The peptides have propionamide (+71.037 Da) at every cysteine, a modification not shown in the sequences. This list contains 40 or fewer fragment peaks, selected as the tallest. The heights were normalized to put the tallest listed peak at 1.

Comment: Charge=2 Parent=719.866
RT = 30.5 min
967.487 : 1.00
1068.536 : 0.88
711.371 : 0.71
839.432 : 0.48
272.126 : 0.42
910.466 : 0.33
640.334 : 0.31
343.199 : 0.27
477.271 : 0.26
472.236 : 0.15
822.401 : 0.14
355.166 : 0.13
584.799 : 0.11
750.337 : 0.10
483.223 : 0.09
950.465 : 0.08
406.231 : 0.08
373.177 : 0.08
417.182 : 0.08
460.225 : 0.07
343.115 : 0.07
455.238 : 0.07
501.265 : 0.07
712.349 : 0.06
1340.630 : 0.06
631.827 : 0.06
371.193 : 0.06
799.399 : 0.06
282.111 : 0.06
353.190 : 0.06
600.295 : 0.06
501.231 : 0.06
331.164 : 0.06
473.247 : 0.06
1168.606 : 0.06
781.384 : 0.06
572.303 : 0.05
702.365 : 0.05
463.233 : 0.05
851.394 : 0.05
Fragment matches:
  406.231 y4
  477.271 y5 +A
  640.334 y6 +Y
  711.371 y7 +A
  839.432 y8 +Q
  910.466 y9 +A
  967.487 y10 +G
  1068.536 y11 +T
  272.126 b3 +VGD
  371.193 b4 +V
  472.236 b5 +T
  600.295 b7 +GA
  799.399 b9 +QA
  822.401 y8-NH3
  950.465 y10-NH3
  781.384 b9-H2O
  343.199 a4
  572.303 a7
  331.164 int ASTA
Best match: VGDVTGAQAYASTAK - 0.99
Formula: C61H99N17O23 | Intensity explained: 79% | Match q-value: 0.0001 | Observed mass: 1437.717 Da | Peptide ends: one end was not made by the enzyme | Residues whose order the peaks leave open: V1-D3, S12-K15

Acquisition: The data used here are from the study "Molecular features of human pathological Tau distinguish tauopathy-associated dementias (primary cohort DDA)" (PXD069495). Species sampled: Homo sapiens. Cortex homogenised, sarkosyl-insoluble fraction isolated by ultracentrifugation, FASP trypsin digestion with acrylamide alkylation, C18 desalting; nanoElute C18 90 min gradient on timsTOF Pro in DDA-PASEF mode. The sample: material: cerebral cortex; clinical group: Alzheimer disease; extract: sarkosyl-insoluble fraction. Enzymatic digestion was performed using trypsin. Instrument: timsTOF Pro.